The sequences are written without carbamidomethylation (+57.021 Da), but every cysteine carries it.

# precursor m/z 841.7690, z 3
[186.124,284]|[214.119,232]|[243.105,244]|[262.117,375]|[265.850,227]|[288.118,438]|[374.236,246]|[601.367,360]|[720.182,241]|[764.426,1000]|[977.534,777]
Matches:
1) FNLENQLGITADMVNVYVQNIK: 60%
2) something else: 40%
Observed mass: 2522.285 Da
Explained peaks: 186.124 -> int(VN-CO); 214.119 -> int(VN); 243.105 -> int(NQ); 262.117 -> b2; 288.118 -> int(TAD); 374.236 -> y3; 601.367 -> y5; 764.426 -> y6; 977.534 -> y8

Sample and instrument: The sample comes from Streptococcus mutans serotype C. Recorded for this sample: material: cytoplasmic membrane; medium: Terleckyj defined medium; genotype: sfp deletion. Peptides were generated by digestion with trypsin. Which instrument? Q Exactive HF.